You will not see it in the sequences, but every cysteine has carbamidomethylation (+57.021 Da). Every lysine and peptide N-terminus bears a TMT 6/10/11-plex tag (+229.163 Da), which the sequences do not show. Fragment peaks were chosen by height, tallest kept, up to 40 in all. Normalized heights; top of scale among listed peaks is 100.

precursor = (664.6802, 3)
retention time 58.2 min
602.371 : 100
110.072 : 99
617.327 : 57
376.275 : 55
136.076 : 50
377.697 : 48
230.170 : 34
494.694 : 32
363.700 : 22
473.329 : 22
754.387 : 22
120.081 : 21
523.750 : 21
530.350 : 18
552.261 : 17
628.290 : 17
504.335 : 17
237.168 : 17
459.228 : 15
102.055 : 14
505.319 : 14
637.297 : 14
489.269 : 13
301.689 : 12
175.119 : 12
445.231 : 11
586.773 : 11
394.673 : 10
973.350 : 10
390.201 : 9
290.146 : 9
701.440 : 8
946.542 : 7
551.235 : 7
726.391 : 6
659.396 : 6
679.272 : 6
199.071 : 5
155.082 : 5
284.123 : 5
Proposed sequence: CVQHYEGSTVPEK [firm, 99%]
Modifications: only the fixed ones
Formula: C81[13C]8H140N20[15N]2O27S
Monoisotopic mass: 1991.0188 Da
Mass error: -0.0 ppm
Share of listed intensity explained: 71%
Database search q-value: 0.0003
Precursor neutral mass: 1991.019 Da
Order taken from the database: S8-T9
Annotation:
  102.06 E immonium
  110.07 H immonium
  136.08 Y immonium
  230.17 whole tag
  301.69 y3(2+)
  376.28 y1
  377.70 b4(2+)
  390.20 b1
  459.23 b5(2+)
  489.27 b2
  505.32 y2
  523.75 b6(2+)
  552.26 b7(2+)
  586.77 b8-H2O(2+)
  602.37 y3
  617.33 b3
  637.30 b9-H2O(2+)
  701.44 y4
  726.39 a4
  754.39 b4
  946.54 y7

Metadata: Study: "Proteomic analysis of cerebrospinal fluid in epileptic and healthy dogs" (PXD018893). Taxon: Canis lupus familiaris. The sample: material: cerebrospinal fluid. Protease used: trypsin. Which instrument? Q Exactive Plus.